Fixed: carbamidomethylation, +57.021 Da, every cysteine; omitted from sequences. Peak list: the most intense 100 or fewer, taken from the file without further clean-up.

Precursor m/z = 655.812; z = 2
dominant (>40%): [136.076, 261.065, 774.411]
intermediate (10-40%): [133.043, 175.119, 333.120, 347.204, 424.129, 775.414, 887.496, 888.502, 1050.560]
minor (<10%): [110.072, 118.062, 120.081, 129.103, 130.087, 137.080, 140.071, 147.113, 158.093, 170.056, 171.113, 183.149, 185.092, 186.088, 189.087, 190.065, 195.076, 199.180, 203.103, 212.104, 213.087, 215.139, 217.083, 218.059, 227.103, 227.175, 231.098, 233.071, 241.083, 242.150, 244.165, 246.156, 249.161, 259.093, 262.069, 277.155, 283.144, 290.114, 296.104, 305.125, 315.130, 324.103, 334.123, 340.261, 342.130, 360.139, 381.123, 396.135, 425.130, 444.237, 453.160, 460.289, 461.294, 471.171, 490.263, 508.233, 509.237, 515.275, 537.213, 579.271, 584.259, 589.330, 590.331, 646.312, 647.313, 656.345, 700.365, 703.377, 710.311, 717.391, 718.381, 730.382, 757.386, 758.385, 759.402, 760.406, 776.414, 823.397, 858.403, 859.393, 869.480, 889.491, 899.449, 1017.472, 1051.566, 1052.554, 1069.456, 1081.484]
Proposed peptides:
1. (carb)-GCYIGQELTAR | 0.99
Modified residues: carbamylation on the N-terminus
Elemental formula: C54H87N17O19S
Share of listed intensity explained: 69%
Bonds covered: 9 of 10
Protein match: Iron-sulfur cluster assembly factor IBA57, mitochondrial (IBA57, Q5T440)
Protein positions: 258-268
Organism: Homo sapiens
Fragment ions: 175.119 is y1 +R, 246.156 is y2 +A, 347.204 is y3 +T, 460.289 is y4 +L, 589.330 is y5 +E, 717.391 is y6 +Q, 774.411 is y7 +G, 887.496 is y8 +I, 1050.560 is y9 +Y, 261.065 is b2 +(carb)-GC, 424.129 is b3 +Y, 537.213 is b4 +I, 158.093 is y1-NH3, 700.365 is y6-NH3, 757.386 is y7-NH3, 869.480 is y8-H2O, 233.071 is a2, 396.135 is a3, 171.113 is internal IG, 186.088 is internal GQ, 215.139 is internal LT, 249.161 is internal YI-CO, 277.155 is internal YI, 296.104 is internal CY-CO, 315.130 is internal GQE, 324.103 is internal CY, 133.043 is immonium C(cam), 136.076 is immonium Y, 137.080 is immonium Y M+1, 262.069 is b2 M+1, 425.130 is b3 M+1, 461.294 is y4 M+1, 590.331 is y5 M+1, 758.385 is y7-NH3 M+1, 775.414 is y7 M+1, 776.414 is y7 M+2, 888.502 is y8 M+1, 1051.566 is y9 M+1
Likely co-fragmented peptide: ETEELMAWM(ox)R (2+), giving 231.098 is b2, 360.139 is b3, 508.233 is y3, 579.271 is y4, 710.311 is y5, 823.397 is y6, 1081.484 is y8

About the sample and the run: The sample derives from Homo sapiens. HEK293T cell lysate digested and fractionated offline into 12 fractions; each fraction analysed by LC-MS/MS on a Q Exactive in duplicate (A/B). Recorded for this sample: strain: HEK293T; material: cells; method: Q Exactive, data-dependent MS/MS. Protease for the digest: trypsin. MS/MS fragmentation: HCD.